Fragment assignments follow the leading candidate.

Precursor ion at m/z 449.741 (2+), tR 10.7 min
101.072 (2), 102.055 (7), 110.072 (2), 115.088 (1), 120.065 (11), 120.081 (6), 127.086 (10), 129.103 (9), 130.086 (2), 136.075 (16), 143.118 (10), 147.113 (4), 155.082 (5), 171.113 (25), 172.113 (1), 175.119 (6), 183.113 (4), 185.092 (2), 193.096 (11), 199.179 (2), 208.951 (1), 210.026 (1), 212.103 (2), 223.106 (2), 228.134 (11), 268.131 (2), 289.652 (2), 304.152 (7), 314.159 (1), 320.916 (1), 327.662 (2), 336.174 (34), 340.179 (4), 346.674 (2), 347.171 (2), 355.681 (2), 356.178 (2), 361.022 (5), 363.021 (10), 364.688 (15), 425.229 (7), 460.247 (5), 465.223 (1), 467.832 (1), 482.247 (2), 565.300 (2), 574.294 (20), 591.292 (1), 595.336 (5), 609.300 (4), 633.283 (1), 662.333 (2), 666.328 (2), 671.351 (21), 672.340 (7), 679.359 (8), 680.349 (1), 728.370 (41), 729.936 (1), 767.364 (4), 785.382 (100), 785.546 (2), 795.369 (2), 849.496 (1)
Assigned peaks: 120.065 [y1 +T] | 304.152 [y3 +PS] | 460.247 [y4 +R] | 574.294 [y5 +N] | 671.351 [y6 +P] | 336.174 [y6 2+] | 728.370 [y7 +G] | 364.688 [y7 2+] | 785.382 [y8 +G] | 171.113 [b2 +LG] | 228.134 [b3 +G] | 595.336 [b6 +PNR] | 102.055 [y1-H2O] | 327.662 [y6-NH3 2+] | 355.681 [y7-H2O 2+] | 356.178 [y7-NH3 2+] | 289.652 [b6-NH3 2+] | 143.118 [a2] | 127.086 [int(GP-CO)] | 155.082 [int(GP)] | 185.092 [int(PS)] | 212.103 [int(PN)]
Best candidate: LGGPNRPST
Posterior probability: 99%
Other candidates: n/a
Calculated monoisotopic mass: 897.4668 Da
Matched intensity: 69%
Backbone bonds with an ion: 7 of 8
Protein: Small, acid-soluble spore protein M (sspM, Q7WY65)
Species: Bacillus subtilis
Order not fixed by the main ion series: P7-S8

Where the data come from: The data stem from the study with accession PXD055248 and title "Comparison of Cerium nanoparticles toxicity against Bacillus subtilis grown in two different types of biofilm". Source organism: Bacillus subtilis. Experimental condition: strain: NCIB3610. Enzyme used for proteolysis: trypsin. Mass spectrometer used: Q Exactive.